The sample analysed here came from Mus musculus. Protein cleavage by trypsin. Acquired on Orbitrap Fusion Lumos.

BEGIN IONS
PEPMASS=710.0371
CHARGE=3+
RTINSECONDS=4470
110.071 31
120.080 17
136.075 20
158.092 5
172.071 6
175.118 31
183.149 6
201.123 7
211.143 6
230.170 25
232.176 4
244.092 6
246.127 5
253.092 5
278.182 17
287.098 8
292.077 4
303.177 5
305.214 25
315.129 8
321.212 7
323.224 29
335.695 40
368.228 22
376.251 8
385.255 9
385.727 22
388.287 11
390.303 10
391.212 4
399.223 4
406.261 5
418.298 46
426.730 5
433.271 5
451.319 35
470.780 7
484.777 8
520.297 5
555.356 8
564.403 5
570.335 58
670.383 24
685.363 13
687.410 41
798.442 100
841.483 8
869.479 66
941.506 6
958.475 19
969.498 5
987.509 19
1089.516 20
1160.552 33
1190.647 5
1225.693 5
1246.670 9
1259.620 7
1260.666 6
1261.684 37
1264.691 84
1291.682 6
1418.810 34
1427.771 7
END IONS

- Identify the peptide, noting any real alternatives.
  [+304.2071]-IHDQAVAMC[+57.0215]LDGQPLR
Probability correct: 99%
Could also be: none

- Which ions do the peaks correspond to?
  175.118 = y1 | 385.255 = y3 | 570.335 = y5 | 685.363 = y6 | 958.475 = y8 | 1089.516 = y9 | 1160.552 = y10 | 1259.620 = y11 | 418.298 = b1 | 555.356 = b2 | 278.182 = b2 2+ | 670.383 = b3 | 335.695 = b3 2+ | 798.442 = b4 | 869.479 = b5 | 484.777 = b6 2+ | 520.297 = b7 2+ | 158.092 = y1-NH3 | 368.228 = y3-NH3 | 391.212 = b4-NH3 2+ | 426.730 = b5-NH3 2+ | 390.303 = a1 | 841.483 = a5 | 183.149 = internal PL-CO | 211.143 = internal PL | 244.092 = internal DQ | 253.092 = internal HD | 292.077 = internal MC[+57.0215] | 315.129 = internal DQA | 110.071 = imm. H | 305.214 = tag ion

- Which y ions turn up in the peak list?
  y1, y3, y5, y6, y8, y9, y10 and y11.

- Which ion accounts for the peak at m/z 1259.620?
  Peak m/z 1259.620 -> y11: the last 11 residues (VAMCLDGQPLR), charge 1+.